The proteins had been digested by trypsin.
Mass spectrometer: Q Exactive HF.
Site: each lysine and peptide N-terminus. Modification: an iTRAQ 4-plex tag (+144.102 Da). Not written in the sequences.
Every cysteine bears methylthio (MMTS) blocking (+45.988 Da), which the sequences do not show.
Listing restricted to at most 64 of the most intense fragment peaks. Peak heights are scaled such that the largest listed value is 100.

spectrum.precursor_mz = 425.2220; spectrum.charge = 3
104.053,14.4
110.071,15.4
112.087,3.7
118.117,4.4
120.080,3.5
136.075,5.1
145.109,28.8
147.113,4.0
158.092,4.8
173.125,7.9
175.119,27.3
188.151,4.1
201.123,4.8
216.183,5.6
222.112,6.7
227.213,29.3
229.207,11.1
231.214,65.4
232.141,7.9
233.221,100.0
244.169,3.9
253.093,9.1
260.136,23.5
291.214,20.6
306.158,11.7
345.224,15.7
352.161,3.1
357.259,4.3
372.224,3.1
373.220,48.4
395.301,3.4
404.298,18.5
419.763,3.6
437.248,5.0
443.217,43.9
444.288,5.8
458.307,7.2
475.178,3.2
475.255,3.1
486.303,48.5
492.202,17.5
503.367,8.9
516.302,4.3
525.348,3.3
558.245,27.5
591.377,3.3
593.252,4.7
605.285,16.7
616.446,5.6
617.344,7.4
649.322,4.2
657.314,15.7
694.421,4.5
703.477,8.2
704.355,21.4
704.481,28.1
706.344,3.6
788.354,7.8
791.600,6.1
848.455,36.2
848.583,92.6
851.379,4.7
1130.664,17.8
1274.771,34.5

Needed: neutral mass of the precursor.
It comes to 1272.644 Da, via (m/z − 1.00728) × 3.

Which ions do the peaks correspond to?
175.119 = y1, 306.158 = y2, 443.217 = y3, 222.112 = y3^2, 558.245 = y4, 657.314 = y5, 788.354 = y6, 260.136 = b1, 373.220 = b2, 486.303 = b3, 617.344 = b4, 158.092 = y1-NH3, 232.141 = a1, 345.224 = a2, 458.307 = a3, 352.161 = int(VDH), 104.053 = imm(M), 110.071 = imm(H), 112.087 = imm(R-NH3), 145.109 = tag ion

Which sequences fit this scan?
DIIMVDHMR - 0.99

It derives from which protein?
Adenosylhomocysteinase (SAHH, P32112, Triticum aestivum), residues 329 to 337; number of other genes with the same peptide: 8.